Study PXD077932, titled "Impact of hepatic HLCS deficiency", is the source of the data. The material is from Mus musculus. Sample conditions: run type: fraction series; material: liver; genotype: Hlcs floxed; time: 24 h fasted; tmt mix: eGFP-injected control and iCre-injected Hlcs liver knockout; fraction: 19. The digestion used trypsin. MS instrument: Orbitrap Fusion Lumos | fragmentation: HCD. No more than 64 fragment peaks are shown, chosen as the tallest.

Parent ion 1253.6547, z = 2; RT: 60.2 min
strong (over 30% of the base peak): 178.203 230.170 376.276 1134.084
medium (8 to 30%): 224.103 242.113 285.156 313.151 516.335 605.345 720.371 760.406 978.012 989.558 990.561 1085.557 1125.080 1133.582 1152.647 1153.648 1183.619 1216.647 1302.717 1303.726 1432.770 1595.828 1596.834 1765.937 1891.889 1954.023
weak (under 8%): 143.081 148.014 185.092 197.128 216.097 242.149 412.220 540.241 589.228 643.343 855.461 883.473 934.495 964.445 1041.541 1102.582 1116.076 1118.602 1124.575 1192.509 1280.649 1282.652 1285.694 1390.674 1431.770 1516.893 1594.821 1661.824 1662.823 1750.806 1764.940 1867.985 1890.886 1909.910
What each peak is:
143.08 b2
230.17 whole tag
242.15 b3
376.28 y1
605.35 y3
720.37 y4
989.56 y6
1118.60 y7
1124.58 y19-NH3^2
1125.08 y19-NH3^2 M+1
1285.69 y9-NH3
1302.72 y9
1431.77 y10
1594.82 y11
1764.94 y13
Peptide call: AAVPSGASTGIYEALELRDNDK(tmt)
Certainty: firm, 99%
Modified residues: a TMT 6/10/11-plex tag on K22 | Chemical formula: C105[13C]4H177N28[15N]O38 | Theoretical neutral mass: 2505.2914 Da | Precursor mass error: +1.4 ppm | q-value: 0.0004 | Observed mass: 2505.295 Da